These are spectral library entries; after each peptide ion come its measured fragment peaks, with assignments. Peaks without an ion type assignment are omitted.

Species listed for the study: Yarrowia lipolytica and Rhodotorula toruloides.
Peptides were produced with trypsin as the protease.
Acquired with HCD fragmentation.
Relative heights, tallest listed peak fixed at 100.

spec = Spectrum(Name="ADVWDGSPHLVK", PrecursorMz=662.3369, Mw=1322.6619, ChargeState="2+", ions={130.086: (5, "y(1)-17"), 147.112: (11, "y(1)"), 159.076: (4, "a(2)"), 159.091: (49, "W immonium"), 187.071: (11, "b(2)"), 235.118: (7, "internal PH"), 246.181: (10, "y(2)"), 286.141: (18, "b(3)"), 302.113: (7, "internal WD"), 359.265: (6, "y(3)"), 401.181: (6, "internal DVW"), 444.224: (4, "a(4)"), 472.219: (10, "b(4)"), 496.325: (4, "y(4)"), 511.259: (23, "y(9)-17(2+)"), 519.772: (19, "y(9)(2+)"), 569.307: (9, "y(10)(2+)"), 587.246: (5, "b(5)"), 593.376: (29, "y(5)"), 653.332: (4, "parent-18(2+)"), 680.409: (6, "y(6)"), 737.430: (54, "y(7)"), 834.444: (5, "y(8)-18"), 852.456: (100, "y(8)"), 965.411: (5, "b(9)"), 1020.521: (6, "y(9)-18"), 1038.534: (83, "y(9)"), 1078.493: (7, "b(10)"), 1137.601: (5, "y(10)"), 1177.562: (8, "b(11)")})
Chance of being right: 99%

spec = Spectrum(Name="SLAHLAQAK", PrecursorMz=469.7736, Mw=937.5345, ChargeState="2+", ions={110.070: (21, "H immonium"), 129.101: (25, "y(1)-18"), 130.085: (10, "y(1)-17"), 147.111: (25, "y(1)"), 173.127: (100, "a(2)"), 181.109: (5, "internal AH-28"), 200.139: (5, "y(2)-18"), 201.122: (46, "b(2)"), 209.102: (18, "internal AH"), 218.149: (21, "y(2)"), 272.160: (7, "b(3)"), 322.186: (13, "internal LAH"), 334.197: (95, "y(6)(2+)"), 346.208: (9, "y(3)"), 352.196: (5, "b(7)-18(2+)"), 369.716: (97, "y(7)(2+)"), 381.224: (12, "a(4)"), 409.218: (26, "b(4)"), 417.245: (41, "y(4)"), 426.256: (16, "y(8)(2+)"), 494.307: (8, "a(5)"), 522.303: (14, "b(5)"), 530.329: (64, "y(5)"), 593.339: (16, "b(6)"), 667.388: (52, "y(6)"), 721.399: (19, "b(7)"), 738.425: (80, "y(7)"), 792.437: (17, "b(8)")})
Chance of being right: 99%

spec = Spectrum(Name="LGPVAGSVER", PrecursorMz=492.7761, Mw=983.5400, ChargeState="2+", ions={127.085: (4, "internal GP-28"), 155.080: (5, "internal GP"), 169.132: (28, "internal PV-28"), 171.111: (5, "b(2)"), 175.118: (7, "y(1)"), 197.127: (16, "internal PV"), 254.148: (9, "internal GPV"), 268.164: (9, "b(3)"), 325.185: (8, "internal GPVA"), 339.238: (10, "a(4)"), 367.233: (4, "b(4)"), 407.723: (100, "y(8)(2+)"), 410.275: (5, "a(5)"), 436.234: (16, "y(9)(2+)"), 438.269: (5, "b(5)"), 490.261: (7, "y(4)"), 547.282: (57, "y(5)"), 618.319: (96, "y(6)"), 717.387: (23, "y(7)"), 814.437: (10, "y(8)"), 871.460: (18, "y(9)")})
Chance of being right: 99%

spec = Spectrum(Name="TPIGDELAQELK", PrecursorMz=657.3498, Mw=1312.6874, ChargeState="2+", ions={147.112: (11, "y(1)"), 171.112: (21, "a(2)"), 199.107: (19, "b(2)"), 260.196: (10, "y(2)"), 312.191: (15, "b(3)"), 369.212: (5, "b(4)"), 415.183: (6, "internal IGDE"), 558.305: (13, "y(10)(2+)"), 588.336: (13, "y(5)"), 606.826: (75, "y(11)(2+)"), 648.344: (15, "parent-18(2+)"), 701.418: (11, "y(6)"), 830.460: (11, "y(7)"), 945.489: (14, "y(8)"), 1002.510: (100, "y(9)"), 1054.506: (9, "b(10)"), 1115.594: (49, "y(10)")})
Chance of being right: 99%

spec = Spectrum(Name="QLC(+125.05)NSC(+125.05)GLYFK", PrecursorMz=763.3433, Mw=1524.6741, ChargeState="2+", ions={120.080: (18, "F immonium"), 129.101: (15, "y(1)-18"), 130.085: (15, "y(1)-17"), 136.075: (49, "Y immonium"), 147.112: (30, "y(1)"), 214.154: (21, "a(2)"), 294.182: (18, "y(2)"), 457.245: (17, "y(3)"), 562.232: (17, "internal C(+125.05)GLY"), 754.341: (100, "parent-18(2+)"), 855.404: (16, "y(6)"), 942.446: (17, "y(7)"), 1056.488: (18, "y(8)"), 1284.534: (49, "y(9)")})
Chance of being right: 99%

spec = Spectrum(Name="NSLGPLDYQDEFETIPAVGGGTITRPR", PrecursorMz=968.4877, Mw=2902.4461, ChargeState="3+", ions={174.087: (4, "a(2)"), 202.081: (9, "b(2)"), 268.162: (3, "internal LGP"), 297.155: (5, "b(3)-18"), 315.166: (8, "b(3)"), 326.168: (6, "internal PLD"), 383.189: (5, "internal GPLD"), 457.760: (5, "y(9)(2+)"), 591.339: (23, "y(12)(2+)"), 698.402: (5, "y(14)(2+)"), 762.926: (7, "y(15)(2+)"), 836.459: (6, "y(16)(2+)"), 863.766: (23, "y(24)(3+)"), 900.979: (15, "y(17)(2+)"), 901.466: (16, "y(25)(3+)"), 958.495: (18, "y(18)(2+)"), 1022.523: (24, "y(19)(2+)"), 1104.054: (40, "y(20)(2+)"), 1161.569: (49, "y(21)(2+)"), 1218.110: (11, "y(22)(2+)"), 1266.636: (61, "y(23)(2+)"), 1295.149: (100, "y(24)(2+)"), 1351.696: (11, "y(25)(2+)")})
Chance of being right: 99%